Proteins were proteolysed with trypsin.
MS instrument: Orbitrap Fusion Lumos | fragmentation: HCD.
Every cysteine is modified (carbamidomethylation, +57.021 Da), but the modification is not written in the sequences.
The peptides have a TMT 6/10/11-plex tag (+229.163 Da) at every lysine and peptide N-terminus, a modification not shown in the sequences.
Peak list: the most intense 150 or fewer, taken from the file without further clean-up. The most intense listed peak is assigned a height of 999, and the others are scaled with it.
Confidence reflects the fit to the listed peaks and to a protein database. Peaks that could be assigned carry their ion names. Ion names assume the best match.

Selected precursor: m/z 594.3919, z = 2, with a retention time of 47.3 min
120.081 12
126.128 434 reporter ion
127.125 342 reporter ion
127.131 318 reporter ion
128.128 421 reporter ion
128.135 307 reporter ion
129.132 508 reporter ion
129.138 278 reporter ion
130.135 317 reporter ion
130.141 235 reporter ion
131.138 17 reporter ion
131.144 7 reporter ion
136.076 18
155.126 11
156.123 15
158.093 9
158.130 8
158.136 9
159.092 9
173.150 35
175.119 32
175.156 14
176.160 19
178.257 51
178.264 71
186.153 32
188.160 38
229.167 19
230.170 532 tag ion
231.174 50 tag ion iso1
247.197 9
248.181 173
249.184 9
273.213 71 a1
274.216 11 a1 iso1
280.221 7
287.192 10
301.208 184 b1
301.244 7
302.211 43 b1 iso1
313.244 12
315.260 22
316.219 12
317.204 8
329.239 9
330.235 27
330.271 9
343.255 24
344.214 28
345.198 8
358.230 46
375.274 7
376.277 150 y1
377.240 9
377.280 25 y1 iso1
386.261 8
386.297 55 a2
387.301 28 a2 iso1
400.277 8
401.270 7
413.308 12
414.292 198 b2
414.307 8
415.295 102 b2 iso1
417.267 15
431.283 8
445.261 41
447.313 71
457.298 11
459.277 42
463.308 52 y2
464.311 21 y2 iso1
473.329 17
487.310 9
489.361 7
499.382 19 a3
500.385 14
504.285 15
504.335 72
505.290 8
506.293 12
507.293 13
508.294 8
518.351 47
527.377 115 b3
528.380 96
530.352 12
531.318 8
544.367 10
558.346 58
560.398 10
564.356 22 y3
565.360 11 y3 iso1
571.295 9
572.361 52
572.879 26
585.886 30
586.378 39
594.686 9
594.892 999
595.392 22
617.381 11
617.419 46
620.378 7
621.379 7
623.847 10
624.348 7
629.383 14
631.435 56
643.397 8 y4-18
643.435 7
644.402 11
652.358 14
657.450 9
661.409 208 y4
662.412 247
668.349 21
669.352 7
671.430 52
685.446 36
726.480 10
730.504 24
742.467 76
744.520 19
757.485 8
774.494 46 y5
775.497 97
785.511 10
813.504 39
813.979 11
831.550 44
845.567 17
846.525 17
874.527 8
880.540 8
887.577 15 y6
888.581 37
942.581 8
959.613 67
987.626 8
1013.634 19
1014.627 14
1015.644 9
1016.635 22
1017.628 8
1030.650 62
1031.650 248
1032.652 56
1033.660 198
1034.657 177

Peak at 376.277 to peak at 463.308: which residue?
The step is 87.031; serine (S) has residue mass 87.032 and matches it.

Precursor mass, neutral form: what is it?
1186.769 Da, obtained as 2 × (m/z − 1.00728).

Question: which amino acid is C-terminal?
Lysine [K].

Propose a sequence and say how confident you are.
AILPTSK
Match probability: 98%